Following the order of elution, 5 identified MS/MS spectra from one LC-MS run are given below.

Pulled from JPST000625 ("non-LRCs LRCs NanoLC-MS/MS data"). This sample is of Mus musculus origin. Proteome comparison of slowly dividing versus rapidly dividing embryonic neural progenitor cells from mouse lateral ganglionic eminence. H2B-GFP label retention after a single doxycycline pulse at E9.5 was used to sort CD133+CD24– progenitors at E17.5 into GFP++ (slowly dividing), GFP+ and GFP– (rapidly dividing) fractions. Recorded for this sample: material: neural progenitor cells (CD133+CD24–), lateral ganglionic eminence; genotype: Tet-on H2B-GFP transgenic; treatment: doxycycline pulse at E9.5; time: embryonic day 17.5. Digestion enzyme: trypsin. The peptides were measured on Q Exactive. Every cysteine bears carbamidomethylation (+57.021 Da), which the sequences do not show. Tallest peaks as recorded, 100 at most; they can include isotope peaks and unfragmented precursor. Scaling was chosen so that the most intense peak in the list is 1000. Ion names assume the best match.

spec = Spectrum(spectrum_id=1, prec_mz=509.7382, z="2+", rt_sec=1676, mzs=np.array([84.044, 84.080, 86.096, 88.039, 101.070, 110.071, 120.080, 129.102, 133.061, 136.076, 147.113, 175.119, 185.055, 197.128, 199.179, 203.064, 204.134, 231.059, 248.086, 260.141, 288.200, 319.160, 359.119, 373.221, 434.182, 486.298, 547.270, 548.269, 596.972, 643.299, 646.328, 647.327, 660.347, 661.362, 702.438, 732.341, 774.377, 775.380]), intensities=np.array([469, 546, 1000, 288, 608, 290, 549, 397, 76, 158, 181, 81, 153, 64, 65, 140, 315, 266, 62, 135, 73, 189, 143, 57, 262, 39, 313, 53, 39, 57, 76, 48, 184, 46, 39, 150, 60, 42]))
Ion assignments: 147.113 y1 +K; 204.134 y2 +G; 319.160 y3 +D; 434.182 y4 +D; 547.270 y5 +L; 660.347 y6 +L; 231.059 b2 +DD; 359.119 b3 +Q; 129.102 y1-18; 88.039 a1; 203.064 a2; 84.044 Q-17 immonium; 84.080 K-17 immonium; 86.096 L/I immonium; 101.070 Q immonium; 548.269 y5 13C
Rank 1: DDQLLDDGK, 99%
Neutral mass: 1017.462 Da

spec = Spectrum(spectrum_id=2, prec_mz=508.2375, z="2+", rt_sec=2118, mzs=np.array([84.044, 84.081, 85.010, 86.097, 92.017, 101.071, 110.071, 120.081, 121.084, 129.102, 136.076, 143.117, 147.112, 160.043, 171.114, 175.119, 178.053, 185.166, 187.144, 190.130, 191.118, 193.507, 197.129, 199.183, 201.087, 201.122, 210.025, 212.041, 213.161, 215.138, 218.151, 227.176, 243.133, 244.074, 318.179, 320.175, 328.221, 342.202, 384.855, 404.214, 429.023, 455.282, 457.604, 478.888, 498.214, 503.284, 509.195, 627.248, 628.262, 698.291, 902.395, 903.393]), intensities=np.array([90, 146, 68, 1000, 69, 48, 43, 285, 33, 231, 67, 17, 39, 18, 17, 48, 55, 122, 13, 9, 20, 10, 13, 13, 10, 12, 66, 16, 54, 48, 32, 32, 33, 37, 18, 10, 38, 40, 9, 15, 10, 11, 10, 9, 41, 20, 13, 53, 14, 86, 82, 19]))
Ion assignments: 175.119 y1 +R; 498.214 y3 +YC; 627.248 y4 +E; 698.291 y5 +A; 902.395 y7 +GF; 171.114 b2 +LG; 318.179 b3 +F; 143.117 a2; 201.087 internal AE; 84.044 E-18 immonium; 86.097 L/I immonium; 120.081 F immonium; 136.076 Y immonium; 121.084 F immonium 13C; 903.393 y7 13C
Rank 1: LGFAEYCR, 99%
Neutral mass: 1014.460 Da

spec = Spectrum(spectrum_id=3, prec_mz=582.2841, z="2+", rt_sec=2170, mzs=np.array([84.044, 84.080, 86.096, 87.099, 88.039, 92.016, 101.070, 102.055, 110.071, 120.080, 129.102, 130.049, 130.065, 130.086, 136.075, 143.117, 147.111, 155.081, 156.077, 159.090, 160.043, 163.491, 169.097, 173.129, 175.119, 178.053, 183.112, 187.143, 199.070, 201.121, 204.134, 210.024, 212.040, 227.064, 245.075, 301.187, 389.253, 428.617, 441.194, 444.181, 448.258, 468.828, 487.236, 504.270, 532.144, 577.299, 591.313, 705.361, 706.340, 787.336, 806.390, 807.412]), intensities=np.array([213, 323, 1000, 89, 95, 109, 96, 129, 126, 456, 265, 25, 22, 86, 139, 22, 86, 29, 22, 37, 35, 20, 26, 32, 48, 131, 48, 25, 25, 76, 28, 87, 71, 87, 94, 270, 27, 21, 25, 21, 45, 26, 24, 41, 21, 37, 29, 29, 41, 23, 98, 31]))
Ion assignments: 147.111 y1 +K; 204.134 y2 +G; 301.187 y3 +P; 448.258 y4 +F; 577.299 y5 +E; 705.361 y6 +Q; 806.390 y7 +T; 245.075 b2 +ED; 129.102 y1-18; 130.086 y1-17; 227.064 b2-18; 441.194 b4-18; 102.055 a1; 155.081 internal PG; 84.044 E-18 immonium; 84.080 K-17 immonium; 86.096 L/I immonium; 88.039 D immonium; 101.070 Q immonium; 120.080 F immonium; 87.099 L/I immonium 13C
Rank 1: EDITQEFPGK, 99%
Neutral mass: 1162.554 Da

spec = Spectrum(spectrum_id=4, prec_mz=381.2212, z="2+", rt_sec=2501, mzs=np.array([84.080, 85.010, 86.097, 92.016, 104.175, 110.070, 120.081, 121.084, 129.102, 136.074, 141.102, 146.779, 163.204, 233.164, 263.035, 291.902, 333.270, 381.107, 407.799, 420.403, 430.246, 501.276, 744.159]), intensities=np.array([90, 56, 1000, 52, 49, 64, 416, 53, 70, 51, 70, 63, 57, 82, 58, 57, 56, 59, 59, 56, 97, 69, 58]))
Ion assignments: 430.246 b4; 501.276 b5 +A; 129.102 y1-18; 84.080 K-17 immonium
Rank 1: KMVAANK, 90%
Neutral mass: 760.428 Da

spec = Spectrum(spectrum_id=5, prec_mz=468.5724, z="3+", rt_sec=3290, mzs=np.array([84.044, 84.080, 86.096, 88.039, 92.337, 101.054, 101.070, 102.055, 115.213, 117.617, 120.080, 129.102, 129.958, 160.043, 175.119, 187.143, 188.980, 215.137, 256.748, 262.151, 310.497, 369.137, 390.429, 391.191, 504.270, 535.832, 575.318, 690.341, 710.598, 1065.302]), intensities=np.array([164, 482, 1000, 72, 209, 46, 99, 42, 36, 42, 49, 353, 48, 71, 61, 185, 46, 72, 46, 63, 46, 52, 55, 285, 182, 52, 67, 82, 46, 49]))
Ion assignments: 175.119 y1 +R; 262.151 y2 +S; 391.191 y3 +E; 504.270 y4 +L; 575.318 y5 +A; 690.341 y6 +D; 215.137 b2 +TL; 187.143 a2; 84.044 E-18 immonium; 86.096 L/I immonium; 88.039 D immonium; 101.070 Q immonium; 102.055 E immonium
Rank 1: TLQEEIDALESR, 99%
Neutral mass: 1402.695 Da